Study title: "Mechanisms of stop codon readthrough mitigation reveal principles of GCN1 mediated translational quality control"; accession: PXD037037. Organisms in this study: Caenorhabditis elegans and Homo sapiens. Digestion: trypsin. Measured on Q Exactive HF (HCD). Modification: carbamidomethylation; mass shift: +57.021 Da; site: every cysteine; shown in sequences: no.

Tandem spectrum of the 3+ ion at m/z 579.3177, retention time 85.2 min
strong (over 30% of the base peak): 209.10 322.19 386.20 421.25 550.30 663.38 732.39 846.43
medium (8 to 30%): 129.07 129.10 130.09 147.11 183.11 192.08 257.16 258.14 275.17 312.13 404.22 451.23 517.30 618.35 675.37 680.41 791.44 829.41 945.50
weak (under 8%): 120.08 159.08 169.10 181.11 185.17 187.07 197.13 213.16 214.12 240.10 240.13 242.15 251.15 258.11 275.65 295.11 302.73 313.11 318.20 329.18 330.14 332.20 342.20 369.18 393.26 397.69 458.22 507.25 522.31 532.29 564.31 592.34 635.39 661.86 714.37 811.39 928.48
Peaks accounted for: 129.10 is y(1)-H2O+ | 130.09 is y(1)-NH3+ | 147.11 is y(1)+ | 159.08 is internal GT | 181.11 is a(2)+ | 185.17 is internal LV-CO | 209.10 is b(2)+ | 213.16 is internal LV | 214.12 is internal VN | 240.10 is internal EQ-H2O | 242.15 is internal IQ | 251.15 is internal HL | 257.16 is y(2)-H2O+ | 258.11 is internal EQ | 258.14 is y(2)-NH3+ | 275.17 is y(2)+ | 275.65 is b(5)++ | 322.19 is b(3)+ | 329.18 is y(6)-H2O++ | 330.14 is internal NGGT | 332.20 is b(6)++ | 342.20 is internal LVE | 386.20 is y(3)-H2O+ | 393.26 is a(4)+ | 404.22 is y(3)+ | 421.25 is b(4)+ | 517.30 is y(4)+ | 522.31 is a(5)+ | 532.29 is b(5)-H2O+ | 550.30 is b(5)+ | 618.35 is y(5)+ | 635.39 is a(6)+ | 663.38 is b(6)+ | 675.37 is y(6)+ | 714.37 is y(7)-H2O+ | 732.39 is y(7)+ | 791.44 is b(7)+ | 829.41 is y(8)-NH3+ | 846.43 is y(8)+ | 928.48 is y(9)-NH3+ | 945.50 is y(9)+
Proposed sequence: AHLVEIQVNGGTIEQK
Chance of being right: 99%
Chemical formula: C75H126N22O25
Error: +2.8 ppm
Species: Caenorhabditis elegans
Measured neutral mass: 1734.931 Da
Order taken from the database: A1-H2